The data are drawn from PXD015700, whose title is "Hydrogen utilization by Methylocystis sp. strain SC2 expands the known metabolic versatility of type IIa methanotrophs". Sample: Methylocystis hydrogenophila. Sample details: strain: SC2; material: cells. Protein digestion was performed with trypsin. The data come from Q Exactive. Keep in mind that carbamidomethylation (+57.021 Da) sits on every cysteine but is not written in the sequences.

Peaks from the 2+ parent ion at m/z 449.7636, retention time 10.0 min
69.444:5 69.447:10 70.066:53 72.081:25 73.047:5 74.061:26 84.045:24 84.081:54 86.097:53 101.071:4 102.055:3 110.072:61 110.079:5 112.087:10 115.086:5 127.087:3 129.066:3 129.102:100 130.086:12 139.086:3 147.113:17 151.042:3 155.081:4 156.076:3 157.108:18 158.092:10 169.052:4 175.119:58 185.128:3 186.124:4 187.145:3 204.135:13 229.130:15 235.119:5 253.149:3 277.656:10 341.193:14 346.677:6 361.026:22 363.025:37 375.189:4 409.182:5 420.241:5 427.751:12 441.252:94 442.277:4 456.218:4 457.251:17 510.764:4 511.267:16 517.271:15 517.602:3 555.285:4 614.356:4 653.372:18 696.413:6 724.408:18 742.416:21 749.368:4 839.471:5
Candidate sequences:
#1 RGATAPVAR (prob. 95%)
Modified residues: none | Chemical formula: C37H67N15O11 | Precursor error: -2.0 ppm | Share of listed intensity explained: 42% | Bond coverage: 6 of 8 | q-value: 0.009 | From protein: Cell division topological specificity factor (minE, A0ABX6EH56) | Measured neutral mass: 897.513 Da | Order not fixed by the main ion series: G2-A3, T4-A5
Annotation: 70.066 is imm P | 72.081 is imm V | 74.061 is imm T | 112.087 is imm R-NH3 | 157.108 is y1-H2O | 158.092 is y1-NH3 | 175.119 is y1 | 229.130 is b5^2 | 277.656 is b6^2 | 441.252 is precursor-NH3^2 | 442.277 is y4 | 457.251 is b5 | 614.356 is y6 | 653.372 is b7 | 696.413 is a8 | 724.408 is b8 | 742.416 is y8